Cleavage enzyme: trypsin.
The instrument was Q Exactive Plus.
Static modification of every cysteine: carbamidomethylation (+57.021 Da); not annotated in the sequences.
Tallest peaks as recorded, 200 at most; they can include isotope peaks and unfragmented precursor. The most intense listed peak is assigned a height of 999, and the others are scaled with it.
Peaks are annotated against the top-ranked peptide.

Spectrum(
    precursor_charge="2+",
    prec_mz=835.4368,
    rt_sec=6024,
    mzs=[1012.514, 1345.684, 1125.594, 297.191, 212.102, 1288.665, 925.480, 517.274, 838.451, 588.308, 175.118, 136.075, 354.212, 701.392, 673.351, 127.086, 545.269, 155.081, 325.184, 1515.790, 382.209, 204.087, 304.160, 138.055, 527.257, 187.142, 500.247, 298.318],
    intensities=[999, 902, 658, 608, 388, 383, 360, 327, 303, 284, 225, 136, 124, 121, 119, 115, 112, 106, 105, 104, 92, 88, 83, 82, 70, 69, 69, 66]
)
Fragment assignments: [(175.118, "y1 +R"), (304.160, "y2 +E"), (517.274, "y4 +NV"), (588.308, "y5 +A"), (701.392, "y6 +I"), (838.451, "y7 +H"), (925.480, "y8 +S"), (1012.514, "y9 +S"), (1125.594, "y10 +L"), (1288.665, "y11 +Y"), (1345.684, "y12 +G"), (673.351, "y12^2"), (1515.790, "y14 +GL"), (155.081, "b2 +GP"), (212.102, "b3 +G"), (325.184, "b4 +L"), (382.209, "b5 +G"), (545.269, "b6 +Y"), (500.247, "y4-17"), (527.257, "b6-18"), (127.086, "a2"), (297.191, "a4"), (354.212, "a5"), (136.075, "imm(Y)")]
Suggested sequence: GPGLGYLSSHIANVER
Probability: 0.99
Also possible: -
Modifications: none; Calculated mass: 1668.8584 Da; Cleavage: one end was not made by the enzyme; Order taken from the database: G1-P2, N13-V14